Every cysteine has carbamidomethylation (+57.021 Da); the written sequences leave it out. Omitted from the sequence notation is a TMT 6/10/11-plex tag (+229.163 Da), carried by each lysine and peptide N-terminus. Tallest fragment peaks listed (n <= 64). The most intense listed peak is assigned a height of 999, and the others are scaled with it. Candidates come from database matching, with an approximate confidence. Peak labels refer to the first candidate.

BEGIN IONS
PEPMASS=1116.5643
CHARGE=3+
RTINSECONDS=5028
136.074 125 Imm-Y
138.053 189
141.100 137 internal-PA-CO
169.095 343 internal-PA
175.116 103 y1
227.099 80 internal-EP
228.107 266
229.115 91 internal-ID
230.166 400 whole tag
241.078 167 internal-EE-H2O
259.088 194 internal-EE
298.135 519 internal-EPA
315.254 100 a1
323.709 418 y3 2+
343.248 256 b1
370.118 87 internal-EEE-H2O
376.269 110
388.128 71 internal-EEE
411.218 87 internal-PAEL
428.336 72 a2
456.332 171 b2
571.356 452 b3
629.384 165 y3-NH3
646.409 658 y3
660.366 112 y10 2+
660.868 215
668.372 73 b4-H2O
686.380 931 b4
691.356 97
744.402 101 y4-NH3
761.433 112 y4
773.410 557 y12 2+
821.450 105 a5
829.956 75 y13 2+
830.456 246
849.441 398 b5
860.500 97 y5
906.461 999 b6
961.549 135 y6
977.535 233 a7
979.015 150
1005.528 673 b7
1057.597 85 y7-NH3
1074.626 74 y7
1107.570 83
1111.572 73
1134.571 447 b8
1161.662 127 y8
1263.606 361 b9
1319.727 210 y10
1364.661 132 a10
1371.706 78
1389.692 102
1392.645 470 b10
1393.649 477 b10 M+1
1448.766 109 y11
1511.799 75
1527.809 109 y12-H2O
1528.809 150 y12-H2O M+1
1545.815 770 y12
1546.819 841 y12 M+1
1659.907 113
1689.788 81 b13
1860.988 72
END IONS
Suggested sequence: LIDDYGVEEEPAELPEGTSLTVDNKR
ID confidence: very high
Competing matches: none
Elemental formula: C140[13C]8H237N33[15N]2O52
Mass error: -14.2 ppm
Share of listed intensity explained: 88%
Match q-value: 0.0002
Species: Mus musculus

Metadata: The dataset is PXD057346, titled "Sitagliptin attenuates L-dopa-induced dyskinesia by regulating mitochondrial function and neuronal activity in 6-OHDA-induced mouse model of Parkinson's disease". organism=Mus musculus. The sample: run type: fraction series; material: striatum; mixed conditions: vehicle + L-dopa and sitagliptin + L-dopa; fraction: fraction 03. Protein digestion was performed with trypsin. Peptides were fragmented with HCD and the spectra were recorded on Orbitrap Exploris 240.